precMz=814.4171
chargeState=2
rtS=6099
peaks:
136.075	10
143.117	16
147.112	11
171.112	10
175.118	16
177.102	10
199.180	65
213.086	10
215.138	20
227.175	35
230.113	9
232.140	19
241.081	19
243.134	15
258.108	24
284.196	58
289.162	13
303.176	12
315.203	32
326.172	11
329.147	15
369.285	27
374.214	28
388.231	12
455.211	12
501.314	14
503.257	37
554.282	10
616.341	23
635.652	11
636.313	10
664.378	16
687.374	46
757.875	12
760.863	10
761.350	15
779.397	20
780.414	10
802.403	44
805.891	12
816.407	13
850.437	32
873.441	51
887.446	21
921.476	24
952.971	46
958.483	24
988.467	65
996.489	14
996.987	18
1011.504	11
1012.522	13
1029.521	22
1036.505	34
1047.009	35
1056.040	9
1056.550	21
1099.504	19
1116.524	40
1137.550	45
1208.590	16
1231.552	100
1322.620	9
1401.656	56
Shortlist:
1) LIGIDQDADAIEAAGR | 99%
Calculated monoisotopic mass: 1626.8213 Da
Precursor error: -1.0 ppm
Intensity explained: 54%
From protein: Ribosomal RNA small subunit methyltransferase H (rsmH, A0ABV1D9R5)
Protein positions: 51-66
Species: Enterocloster hominis
Measured neutral mass: 1626.820 Da
Residues whose order the peaks leave open: none
Fragment annotation: {"143.117": "internal-IG-CO", "171.112": "internal-IG", "175.118": "y1", "199.180": "a2", "215.138": "internal-IE-CO", "227.175": "b2", "232.140": "y2", "243.134": "internal-IE", "258.108": "internal-ADA", "284.196": "b3", "303.176": "y3", "329.147": "internal-EAAG", "374.214": "y4", "503.257": "y5", "616.341": "y6", "687.374": "y7", "757.875": "y15++", "802.403": "y8", "873.441": "y9", "988.467": "y10", "1099.504": "y11-NH3", "1116.524": "y11", "1231.552": "y12", "1401.656": "y14"}
Likely co-fragmented peptide: GFTNATDAADYLVNR [z=2] - y2 289.162, y3 388.231, y4 501.314, y5 664.378, y6 779.397, y7 850.437, y8 921.476, y9 1036.505, y10 1137.550, y11 1208.590

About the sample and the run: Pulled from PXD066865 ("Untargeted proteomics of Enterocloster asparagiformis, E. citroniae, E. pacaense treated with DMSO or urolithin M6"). Experimental condition: material: cell lysate; treatment: vehicle (DMSO); time: 4 h. Protease: trypsin. Run on Orbitrap Fusion.